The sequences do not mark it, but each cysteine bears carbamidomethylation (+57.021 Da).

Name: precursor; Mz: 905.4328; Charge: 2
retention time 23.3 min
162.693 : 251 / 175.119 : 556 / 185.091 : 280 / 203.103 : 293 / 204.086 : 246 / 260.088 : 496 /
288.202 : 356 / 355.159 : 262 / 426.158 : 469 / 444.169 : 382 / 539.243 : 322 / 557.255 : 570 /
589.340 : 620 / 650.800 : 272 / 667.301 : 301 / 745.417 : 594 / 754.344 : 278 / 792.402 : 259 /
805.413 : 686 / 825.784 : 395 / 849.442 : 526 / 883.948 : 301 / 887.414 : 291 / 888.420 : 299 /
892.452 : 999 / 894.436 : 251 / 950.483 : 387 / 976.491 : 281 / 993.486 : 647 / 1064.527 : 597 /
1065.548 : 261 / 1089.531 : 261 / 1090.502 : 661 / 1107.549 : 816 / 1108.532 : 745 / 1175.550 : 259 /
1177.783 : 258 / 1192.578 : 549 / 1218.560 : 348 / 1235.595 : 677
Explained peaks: 892.452 -> y8; 805.413 -> y7; 1235.595 -> y11; 1090.502 -> y10-NH3; 993.486 -> y9; 589.340 -> y5; 557.255 -> b6-H2O; 175.119 -> y1; 260.088 -> int(DGS); 444.169 -> b5-H2O; 288.202 -> y2; 1218.560 -> y11-NH3; 203.103 -> b2; 185.091 -> b2-H2O; 1089.531 -> y10-H2O
Top hit: TTDGSLQNTSSEGSR[Deamidated]LR
Confidence in the match: 90%
Mods: citrullination on R15 | Chemical formula: C70H120N24O32 | Share of listed intensity explained: 45% | Bonds covered: 8 of 16 | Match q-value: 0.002 | Source protein: Isoform 1 of Fragile X messenger ribonucleoprotein 1 (FMR1, Q06787-2) | Neutral mass: 1808.851 Da | Residues whose order the peaks leave open: D3-L6, Q7-N8, S11-E12, G13-R15

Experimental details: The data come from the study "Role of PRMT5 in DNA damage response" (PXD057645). The sample comes from Homo sapiens. Protein reduced with 5 mM TCEP, alkylated with 50 mM iodoacetamide, trypsin digested (1:50, 16 h, 37 °C), C18 desalted, resuspended in 2% acetonitrile/0.1% formic acid; LC-MS/MS on Orbitrap Exploris 240. The protease used was trypsin. Instrument = Orbitrap Exploris 240; fragmentation = HCD.